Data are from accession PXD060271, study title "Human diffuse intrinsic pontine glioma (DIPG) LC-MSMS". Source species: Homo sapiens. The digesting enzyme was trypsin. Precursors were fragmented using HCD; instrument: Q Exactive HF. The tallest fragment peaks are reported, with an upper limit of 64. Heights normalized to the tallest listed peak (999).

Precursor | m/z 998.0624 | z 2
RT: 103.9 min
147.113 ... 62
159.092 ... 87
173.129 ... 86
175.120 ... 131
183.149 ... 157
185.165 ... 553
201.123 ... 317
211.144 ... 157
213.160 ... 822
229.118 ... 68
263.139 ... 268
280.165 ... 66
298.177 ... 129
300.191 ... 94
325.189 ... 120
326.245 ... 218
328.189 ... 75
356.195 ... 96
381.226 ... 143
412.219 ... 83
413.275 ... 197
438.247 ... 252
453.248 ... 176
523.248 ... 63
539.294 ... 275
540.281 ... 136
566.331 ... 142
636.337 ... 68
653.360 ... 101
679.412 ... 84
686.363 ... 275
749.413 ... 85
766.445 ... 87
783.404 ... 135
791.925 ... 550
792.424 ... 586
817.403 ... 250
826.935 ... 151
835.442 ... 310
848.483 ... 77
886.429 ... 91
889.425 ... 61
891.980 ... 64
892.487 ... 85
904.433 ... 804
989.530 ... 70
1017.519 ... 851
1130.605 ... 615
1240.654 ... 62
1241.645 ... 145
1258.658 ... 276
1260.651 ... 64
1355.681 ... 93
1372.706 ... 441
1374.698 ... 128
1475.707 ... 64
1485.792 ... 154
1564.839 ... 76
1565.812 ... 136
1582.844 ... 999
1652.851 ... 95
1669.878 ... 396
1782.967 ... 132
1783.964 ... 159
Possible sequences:
  LVISPLNQLLSMFTGPHK (very high)
Chemical formula: C92H151N23O24S | Calculated mass: 1994.1023 Da | Bonds covered: 15 of 17 | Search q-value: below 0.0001 | Source protein: Dynamin-binding protein (DNMBP, Q6XZF7) | Protein positions: 1102-1119 | Taxon: Homo sapiens | Measured neutral mass: 1994.110 Da
Ion assignments:
| m/z | ion |
|---|---|
| 147.11 | y1 |
| 381.23 | y3 |
| 438.25 | y4 |
| 539.29 | y5 |
| 686.36 | y6 |
| 817.40 | y7 |
| 904.43 | y8 |
| 1017.52 | y9 |
| 1130.61 | y10 |
| 1258.66 | y11 |
| 1372.71 | y12 |
| 1485.79 | y13 |
| 1582.84 | y14 |
| 791.93 | y14 2+ |
| 1669.88 | y15 |
| 835.44 | y15 2+ |
| 1782.97 | y16 |
| 891.98 | y16 2+ |
| 213.16 | b2 |
| 326.25 | b3 |
| 413.28 | b4 |
| 886.43 | y8-H2O |
| 1240.65 | y11-H2O |
| 1241.65 | y11-NH3 |
| 1355.68 | y12-NH3 |
| 1564.84 | y14-H2O |
| 1565.81 | y14-NH3 |
| 1652.85 | y15-NH3 |
| 826.94 | y15-NH3 2+ |
| 848.48 | b8-NH3 |
| 185.17 | a2 |
| 173.13 | int. IS-CO |
| 183.15 | int. PL-CO |
| 201.12 | int. IS |
| 211.14 | int. PL |
| 280.17 | int. ISP-H2O |
| 298.18 | int. ISP |
| 300.19 | int. VIS |
| 325.19 | int. PLN |
| 356.20 | int. LNQ |
| 412.22 | int. SPLN |
| 453.25 | int. PLNQ |
| 566.33 | int. PLNQL |
| 679.41 | int. PLNQLL |
| 792.42 | y14 2+ 13C |
| 892.49 | y16 2+ 13C |
| 1783.96 | y16 13C |